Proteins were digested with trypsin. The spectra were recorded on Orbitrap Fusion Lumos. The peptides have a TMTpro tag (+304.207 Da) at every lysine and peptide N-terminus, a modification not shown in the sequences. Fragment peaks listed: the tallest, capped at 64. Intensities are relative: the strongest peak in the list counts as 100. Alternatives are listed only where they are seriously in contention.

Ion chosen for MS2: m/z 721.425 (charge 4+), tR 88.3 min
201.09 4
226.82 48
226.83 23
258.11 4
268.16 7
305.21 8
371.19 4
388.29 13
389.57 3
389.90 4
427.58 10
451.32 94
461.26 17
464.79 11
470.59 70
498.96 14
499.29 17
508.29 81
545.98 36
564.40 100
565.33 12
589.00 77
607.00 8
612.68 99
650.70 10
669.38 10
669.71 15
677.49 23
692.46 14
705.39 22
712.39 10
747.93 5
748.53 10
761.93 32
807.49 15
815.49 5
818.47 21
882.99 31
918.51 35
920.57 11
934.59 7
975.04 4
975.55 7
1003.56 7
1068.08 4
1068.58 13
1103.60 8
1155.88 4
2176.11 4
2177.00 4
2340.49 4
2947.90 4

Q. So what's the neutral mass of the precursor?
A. 2881.671 Da. Working: subtract the proton mass 1.00728 from the m/z, then multiply by 4.

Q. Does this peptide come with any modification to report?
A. The answer is no.

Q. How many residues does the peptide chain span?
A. 17 amino acid residues.

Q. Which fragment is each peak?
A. int EA 201.09 | int GEA 258.11 | tag ion 305.21 | int EALG 371.19 | b4 3+ 389.57 | b4 3+ isotope 389.90 | b5 3+ 427.58 | y1 451.32 | b6 3+ 470.59 | b7 3+ 508.29 | b8 3+ 545.98 | y2 564.40 | b9 3+ 589.00 | b10 3+ 612.68 | b12 3+ 669.38 | b12 3+ isotope 669.71 | y3 677.49 | b6 2+ 705.39 | b13 3+ 712.39 | y4 748.53 | b7 2+ 761.93 | b8 2+ 818.47 | b9 2+ 882.99 | b10 2+ 918.51 | y6 934.59 | b11 2+ 975.04 | b11 2+ isotope 975.55 | b12 2+ 1003.56 | b13 2+ 1068.08 | b14 2+ 1103.60

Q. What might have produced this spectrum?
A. EHYKNELIEALGEAILK
Assignment confidence: very high